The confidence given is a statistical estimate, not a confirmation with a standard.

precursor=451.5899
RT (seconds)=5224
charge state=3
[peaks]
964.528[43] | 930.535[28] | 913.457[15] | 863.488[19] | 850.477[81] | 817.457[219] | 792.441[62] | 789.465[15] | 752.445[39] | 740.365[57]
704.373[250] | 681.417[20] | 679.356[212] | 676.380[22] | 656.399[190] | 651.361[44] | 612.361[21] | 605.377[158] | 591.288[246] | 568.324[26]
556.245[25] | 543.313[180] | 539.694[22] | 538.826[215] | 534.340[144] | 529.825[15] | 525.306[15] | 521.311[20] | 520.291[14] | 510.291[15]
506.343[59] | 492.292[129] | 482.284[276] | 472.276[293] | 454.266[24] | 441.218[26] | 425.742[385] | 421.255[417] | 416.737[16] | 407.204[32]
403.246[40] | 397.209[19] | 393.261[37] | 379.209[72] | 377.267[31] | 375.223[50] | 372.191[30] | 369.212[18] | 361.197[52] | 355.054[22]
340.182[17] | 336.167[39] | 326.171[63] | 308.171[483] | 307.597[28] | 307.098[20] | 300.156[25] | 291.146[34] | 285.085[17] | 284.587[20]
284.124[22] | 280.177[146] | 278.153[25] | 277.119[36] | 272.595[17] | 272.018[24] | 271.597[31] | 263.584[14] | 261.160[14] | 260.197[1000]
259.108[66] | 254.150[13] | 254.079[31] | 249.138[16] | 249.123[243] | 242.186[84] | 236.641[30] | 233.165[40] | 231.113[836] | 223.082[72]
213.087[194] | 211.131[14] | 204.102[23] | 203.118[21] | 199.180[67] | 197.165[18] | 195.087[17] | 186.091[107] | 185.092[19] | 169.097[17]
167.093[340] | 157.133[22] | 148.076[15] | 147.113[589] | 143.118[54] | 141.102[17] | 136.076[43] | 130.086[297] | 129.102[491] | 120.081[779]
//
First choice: EFLIH[Carbamidomethyl]IAPDLK
Match confidence: 90%
Modified residues: carbamidomethylation on H5
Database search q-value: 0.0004
Residues the ladder does not order: none
Assigned peaks:
120.08,immonium F
129.10,y1-H2O
130.09,y1-NH3
141.10,AP-CO internal
147.11,y1
169.10,AP internal
185.09,PD-CO internal
213.09,PD internal
233.17,FL-CO internal
236.64,y4²⁺
242.19,y2-H2O
249.12,a2
259.11,b2-H2O
260.20,y2
261.16,FL internal
277.12,b2
280.18,IH[Carbamidomethyl]-CO internal
284.12,APD internal
308.17,IH[Carbamidomethyl] internal
326.17,PDL internal
340.18,b5-H2O²⁺
372.19,b3-H2O
375.22,y3
379.21,H[Carbamidomethyl]IA internal
397.21,IAPD internal
416.74,y7-H2O²⁺
421.26,LIH[Carbamidomethyl] internal
425.74,y7²⁺
454.27,y4-H2O
472.28,y4
482.28,y8²⁺
492.29,IH[Carbamidomethyl]IA internal
525.31,y5-H2O
529.83,y9-H2O²⁺
534.34,LIH[Carbamidomethyl]I internal
538.83,y9²⁺
543.31,y5
568.32,FLIH[Carbamidomethyl] internal
612.36,y10²⁺
656.40,y6
679.36,b5-H2O
792.44,b6-H2O
850.48,y7

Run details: Digestion protease: trypsin. MS2 spectra: HCD, acquired on Orbitrap Exploris 480.